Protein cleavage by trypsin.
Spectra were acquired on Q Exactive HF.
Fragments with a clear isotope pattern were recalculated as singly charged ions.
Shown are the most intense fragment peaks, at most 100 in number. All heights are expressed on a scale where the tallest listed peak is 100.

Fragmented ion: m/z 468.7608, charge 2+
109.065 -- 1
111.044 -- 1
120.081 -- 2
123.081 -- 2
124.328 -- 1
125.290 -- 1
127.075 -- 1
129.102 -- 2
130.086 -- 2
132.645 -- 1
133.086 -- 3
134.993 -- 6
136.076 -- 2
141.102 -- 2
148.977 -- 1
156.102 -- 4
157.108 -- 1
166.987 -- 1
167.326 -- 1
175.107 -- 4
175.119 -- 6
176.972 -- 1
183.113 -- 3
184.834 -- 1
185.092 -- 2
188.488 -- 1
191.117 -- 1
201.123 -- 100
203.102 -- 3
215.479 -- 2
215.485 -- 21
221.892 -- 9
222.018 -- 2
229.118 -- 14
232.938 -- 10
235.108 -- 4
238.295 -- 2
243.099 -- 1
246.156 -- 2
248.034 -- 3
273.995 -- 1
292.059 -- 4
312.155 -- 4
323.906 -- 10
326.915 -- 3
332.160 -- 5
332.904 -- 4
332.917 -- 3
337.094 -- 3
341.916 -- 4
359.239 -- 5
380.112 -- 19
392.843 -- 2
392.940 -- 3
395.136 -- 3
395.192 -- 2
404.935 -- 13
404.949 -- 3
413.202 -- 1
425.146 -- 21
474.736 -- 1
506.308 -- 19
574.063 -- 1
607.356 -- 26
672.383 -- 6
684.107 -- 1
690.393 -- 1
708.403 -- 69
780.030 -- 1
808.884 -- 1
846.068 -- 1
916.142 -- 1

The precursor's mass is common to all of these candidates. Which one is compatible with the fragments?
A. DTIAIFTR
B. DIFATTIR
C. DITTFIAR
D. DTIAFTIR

Selected: C, DITTFIAR. Count the b and y ions that match: 2 for A, 3 for B, 7 for C and 2 for D.

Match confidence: 0.99
Interpreted peaks:
201.12,a2
708.40,y6
607.36,y5
506.31,y4
229.12,b2
175.12,y1
359.24,y3
175.11,internal TT-CO
312.16,b3-H2O
203.10,internal TT
120.08,immonium F
185.09,internal TT-H2O
246.16,y2
413.20,b4-H2O
157.11,y1-H2O
690.39,y6-H2O